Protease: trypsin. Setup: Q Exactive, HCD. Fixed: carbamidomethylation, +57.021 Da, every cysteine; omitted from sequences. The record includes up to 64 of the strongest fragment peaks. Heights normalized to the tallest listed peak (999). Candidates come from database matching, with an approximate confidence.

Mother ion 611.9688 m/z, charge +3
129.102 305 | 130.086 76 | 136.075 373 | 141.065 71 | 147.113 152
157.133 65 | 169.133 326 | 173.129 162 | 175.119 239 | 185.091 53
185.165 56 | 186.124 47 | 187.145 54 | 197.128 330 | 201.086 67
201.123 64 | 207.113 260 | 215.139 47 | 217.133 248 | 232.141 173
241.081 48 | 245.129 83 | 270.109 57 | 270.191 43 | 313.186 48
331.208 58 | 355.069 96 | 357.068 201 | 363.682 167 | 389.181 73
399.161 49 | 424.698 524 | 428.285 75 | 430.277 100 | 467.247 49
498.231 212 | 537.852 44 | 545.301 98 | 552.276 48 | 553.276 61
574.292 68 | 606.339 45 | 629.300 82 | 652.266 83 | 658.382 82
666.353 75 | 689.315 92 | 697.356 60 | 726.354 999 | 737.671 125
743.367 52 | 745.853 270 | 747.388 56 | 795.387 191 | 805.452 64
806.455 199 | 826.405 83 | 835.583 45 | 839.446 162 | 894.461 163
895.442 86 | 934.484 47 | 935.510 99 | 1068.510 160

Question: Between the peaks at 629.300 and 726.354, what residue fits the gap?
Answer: The gap is 97.054, which matches proline (P), residue mass 97.053.

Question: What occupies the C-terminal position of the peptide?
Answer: The residue is arginine (R).

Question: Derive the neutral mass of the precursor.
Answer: The calculation (m/z − 1.00728) × 3 returns 1832.885 Da.

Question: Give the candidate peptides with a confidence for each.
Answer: FPVIDGHNDLPYQYR
Confidence in the match: high, 99%
Other candidates: none close

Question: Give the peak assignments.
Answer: imm(Y) (136.075), y1+ (175.119), a2+ (217.133), b2+ (245.129), y5++ (363.682), int(PYQ) (389.181), b9++ (498.231), y4+ (629.300), y11++ (689.315), y5+ (726.354), y12++ (745.853), y13++ (795.387), y6+ (839.446), y8+ (1068.510)